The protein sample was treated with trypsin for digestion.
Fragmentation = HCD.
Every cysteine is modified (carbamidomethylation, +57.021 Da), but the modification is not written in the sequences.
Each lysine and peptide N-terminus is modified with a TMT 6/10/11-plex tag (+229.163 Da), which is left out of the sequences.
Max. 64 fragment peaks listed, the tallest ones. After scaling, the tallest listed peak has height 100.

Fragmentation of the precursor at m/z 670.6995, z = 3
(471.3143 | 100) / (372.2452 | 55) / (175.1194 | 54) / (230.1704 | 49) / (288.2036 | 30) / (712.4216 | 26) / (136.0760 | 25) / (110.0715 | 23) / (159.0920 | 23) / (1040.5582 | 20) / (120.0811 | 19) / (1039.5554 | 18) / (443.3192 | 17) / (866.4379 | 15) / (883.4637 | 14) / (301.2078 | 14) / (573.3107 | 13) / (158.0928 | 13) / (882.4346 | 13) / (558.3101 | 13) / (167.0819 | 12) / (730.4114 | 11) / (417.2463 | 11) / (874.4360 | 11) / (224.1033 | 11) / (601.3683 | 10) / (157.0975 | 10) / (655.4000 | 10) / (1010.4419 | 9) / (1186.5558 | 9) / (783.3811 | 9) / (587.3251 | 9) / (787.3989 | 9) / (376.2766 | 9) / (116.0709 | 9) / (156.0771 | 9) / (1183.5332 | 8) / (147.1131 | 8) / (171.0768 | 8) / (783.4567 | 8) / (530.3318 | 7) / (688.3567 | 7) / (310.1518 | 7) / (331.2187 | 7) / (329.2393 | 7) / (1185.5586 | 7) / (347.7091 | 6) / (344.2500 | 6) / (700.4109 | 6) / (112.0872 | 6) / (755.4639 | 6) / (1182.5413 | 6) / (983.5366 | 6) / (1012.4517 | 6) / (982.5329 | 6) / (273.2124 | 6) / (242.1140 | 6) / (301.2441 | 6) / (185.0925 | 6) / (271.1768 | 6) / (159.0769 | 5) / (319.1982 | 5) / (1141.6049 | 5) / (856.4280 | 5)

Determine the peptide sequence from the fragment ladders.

The precursor ion (m/z 670.6995, charge 3+) has a neutral mass of 2009.077 Da.

y series, reading in from the C-terminus, initial value water plus a proton (19.018):
y1 175.1194: +156.1016 = R
y2 288.2036: +113.0842 = L/I
y3 417.2463: +129.0427 = E
y4 530.3318: +113.0855 = L/I
y5 601.3683: +71.0365 = A
y6 730.4114: +129.0431 = E
y7 883.4637: +153.0523 = H(+15.99)
y8 982.5329: +99.0692 = V
y9 1039.5554: +57.0225 = G
Whole peptide (MH+) minus the last y ion: 970.53 = a gap, left open

The b ladder begins at 1.007 (a proton) and is read from the N-terminus:
b1 301.2078: +300.2005 = A with the terminal +229.16
b2 372.2452: +71.0374 = A
b3 471.3143: +99.0691 = V
b5 655.4000: +184.0857 = maybe P + S; order not shown
b6 712.4216: +57.0216 = G
b7 783.4567: +71.0351 = A

The complement of y 1039.5554 lies 188.08 from b 783.4567: maybe G + M, or S + T; order not shown

Result: AAV[184.0857]GA[188.08]GVH[Oxidation]EALELR, incomplete where a mass is shown. Mass does not tell L from I, so L stands for either.

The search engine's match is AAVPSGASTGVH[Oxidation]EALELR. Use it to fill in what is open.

- PS: calculated 184.085, observed 184.0857
- ST: calculated 188.080, observed 188.08
Whole peptide: calculated 2009.074 Da, measured 2009.077.

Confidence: 90%
Peak assignments: b3 (471.31); b2 (372.25); y1 (175.12); cleaved tag (230.17); y2 (288.20); b6 (712.42); H immonium (110.07); y9 13C (1040.56); y9 (1039.56); a3 (443.32); y7-17 (866.44); y7 (883.46); b1 (301.21); y1-17 (158.09); internal-PS-18 (167.08); y6 (730.41); y3 (417.25); internal-PSG-18 (224.10); y5 (601.37); internal-GV (157.10); b5 (655.40); b7 (783.46); y4 (530.33); internal-GVH[Oxidation] (310.15); a2 (344.25); R-17 immonium (112.09); a7 (755.46); y8 13C (983.54); y8 (982.53); a1 (273.21); internal-PSG (242.11); internal-PS (185.09); y2-17 (271.18); internal-AS (159.08)